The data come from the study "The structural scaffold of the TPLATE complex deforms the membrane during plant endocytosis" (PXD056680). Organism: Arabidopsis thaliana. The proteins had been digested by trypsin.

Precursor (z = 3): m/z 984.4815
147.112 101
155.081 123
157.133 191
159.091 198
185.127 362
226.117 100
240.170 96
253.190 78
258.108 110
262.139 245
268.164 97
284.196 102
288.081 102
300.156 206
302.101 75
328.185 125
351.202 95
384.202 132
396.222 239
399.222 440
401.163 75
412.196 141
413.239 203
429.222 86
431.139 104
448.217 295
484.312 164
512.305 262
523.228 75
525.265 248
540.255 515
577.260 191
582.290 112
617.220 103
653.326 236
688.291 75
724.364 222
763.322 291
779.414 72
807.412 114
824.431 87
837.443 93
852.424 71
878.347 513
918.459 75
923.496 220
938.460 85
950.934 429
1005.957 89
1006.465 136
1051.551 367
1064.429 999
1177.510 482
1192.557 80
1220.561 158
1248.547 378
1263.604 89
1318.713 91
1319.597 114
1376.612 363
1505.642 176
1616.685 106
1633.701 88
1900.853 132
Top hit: ALVDLPAGWQPGIQEGAALWDE(cam)EWDK
Confidence: likely, 80%
Close rivals: ALVDLPAGWQPGIQEGAALWD(cam)EEWDK [long shot, 5%]
Precursor neutral mass: 2950.423 Da
Assignments, taking the likeliest candidate: {"y1": 147.112, "int(PG)": 155.081, "a2": 157.133, "Imm-W": 159.091, "b2": 185.127, "int(QP)": 226.117, "int(QE)": 258.108, "y2": 262.139, "int(PGI)": 268.164, "b3": 284.196, "int(LVD)": 328.185, "int(QPGI)": 396.222, "b4": 399.222, "int(WQP)": 412.196, "int(DE(cam)E)": 431.139, "y3": 448.217, "a5": 484.312, "b5": 512.305, "int(PGIQE)": 525.265, "int(PAGWQ)": 540.255, "y4": 577.260, "int(PGIQEG)": 582.290, "int(WDE(cam)E)": 617.220, "y5": 763.322, "y6": 878.347, "b9": 923.496, "y16(2+)": 950.934, "y17-H2O(2+)": 1005.957, "y17-H2O(2+) iso1": 1006.465, "b10": 1051.551, "y7": 1064.429, "y8": 1177.510, "y21(2+)": 1220.561, "y9": 1248.547, "b13": 1318.713, "y10": 1319.597, "y11": 1376.612, "y12": 1505.642, "y13-NH3": 1616.685, "y13": 1633.701, "y16": 1900.853}